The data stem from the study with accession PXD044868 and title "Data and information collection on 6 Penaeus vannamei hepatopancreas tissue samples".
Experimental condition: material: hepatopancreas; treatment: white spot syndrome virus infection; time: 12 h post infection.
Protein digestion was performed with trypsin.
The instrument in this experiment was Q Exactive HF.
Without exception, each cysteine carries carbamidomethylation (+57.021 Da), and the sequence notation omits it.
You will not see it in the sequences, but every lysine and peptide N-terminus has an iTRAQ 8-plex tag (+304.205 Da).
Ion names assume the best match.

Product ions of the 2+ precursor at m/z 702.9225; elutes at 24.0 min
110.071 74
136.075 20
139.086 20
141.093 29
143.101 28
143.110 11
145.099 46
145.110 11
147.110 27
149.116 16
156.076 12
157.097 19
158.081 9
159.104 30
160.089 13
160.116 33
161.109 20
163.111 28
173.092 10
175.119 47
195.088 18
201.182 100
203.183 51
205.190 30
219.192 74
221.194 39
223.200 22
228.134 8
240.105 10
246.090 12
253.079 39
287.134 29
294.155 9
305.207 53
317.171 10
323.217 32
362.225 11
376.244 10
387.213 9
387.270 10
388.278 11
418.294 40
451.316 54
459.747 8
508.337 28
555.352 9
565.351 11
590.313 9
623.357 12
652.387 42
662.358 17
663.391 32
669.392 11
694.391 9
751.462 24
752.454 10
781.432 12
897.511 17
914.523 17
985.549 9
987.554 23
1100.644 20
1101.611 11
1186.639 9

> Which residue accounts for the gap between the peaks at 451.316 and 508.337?
That is a gap of 57.021, so it matches glycine (G) (residue mass 57.021).

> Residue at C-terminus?
Lysine [K].

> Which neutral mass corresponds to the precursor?
With 1.00728 as the proton mass, (m/z − 1.00728) × 2 = 1403.830 Da.

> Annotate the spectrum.
110.071  Imm-H
451.316  y1
418.294  b1
508.337  y2
987.554  y6
897.511  b5
623.357  y3
669.392  b3
555.352  b2

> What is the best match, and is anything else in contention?
IHNIN[Deamidated]GK - confident, 99%

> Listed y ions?
y1, y2, y3 and y6.

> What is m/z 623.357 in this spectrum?
m/z 623.357 is y3: the last 3 residues (NGK), charge 1+.